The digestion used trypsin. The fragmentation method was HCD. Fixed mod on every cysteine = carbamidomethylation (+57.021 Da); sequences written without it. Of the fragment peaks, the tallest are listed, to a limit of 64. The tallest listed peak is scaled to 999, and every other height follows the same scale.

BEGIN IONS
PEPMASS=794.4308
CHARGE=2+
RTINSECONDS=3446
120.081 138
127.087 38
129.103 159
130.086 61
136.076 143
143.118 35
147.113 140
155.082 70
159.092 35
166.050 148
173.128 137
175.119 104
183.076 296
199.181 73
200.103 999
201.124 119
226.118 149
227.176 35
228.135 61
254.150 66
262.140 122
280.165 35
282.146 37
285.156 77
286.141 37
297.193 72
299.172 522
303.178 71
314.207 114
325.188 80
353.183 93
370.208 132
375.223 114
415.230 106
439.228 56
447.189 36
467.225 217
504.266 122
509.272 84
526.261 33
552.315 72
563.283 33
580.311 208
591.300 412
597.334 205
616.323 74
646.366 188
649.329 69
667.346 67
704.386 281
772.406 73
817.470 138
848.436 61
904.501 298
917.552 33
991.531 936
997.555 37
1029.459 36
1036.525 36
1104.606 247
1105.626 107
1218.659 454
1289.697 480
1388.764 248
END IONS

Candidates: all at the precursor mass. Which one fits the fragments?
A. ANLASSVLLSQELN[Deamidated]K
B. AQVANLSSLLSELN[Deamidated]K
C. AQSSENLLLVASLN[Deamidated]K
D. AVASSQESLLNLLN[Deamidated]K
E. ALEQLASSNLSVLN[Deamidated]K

B: AQVANLSSLLSELN[Deamidated]K. Ion types: b and y; matched: 8 for A, 17 for B, 5 for C, 3 for D and 3 for E.

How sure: 0.99
Peak annotations: 129.103 is y1-18, 130.086 is y1-17, 147.113 is y1, 173.128 is internal LS-28, 183.076 is b2-17, 199.181 is internal LL-28, 200.103 is b2, 201.124 is internal LS, 227.176 is internal LL, 228.135 is internal QV, 262.140 is y2, 282.146 is b3-17, 285.156 is internal VAN, 299.172 is b3, 314.207 is internal SLL, 353.183 is b4-17, 370.208 is b4, 375.223 is y3, 467.225 is b5-17, 504.266 is y4, 580.311 is b6-17, 591.300 is y5, 597.334 is b6, 667.346 is b7-17, 704.386 is y6, 817.470 is y7, 904.501 is y8, 991.531 is y9, 1104.606 is y10, 1218.659 is y11, 1289.697 is y12, 1388.764 is y13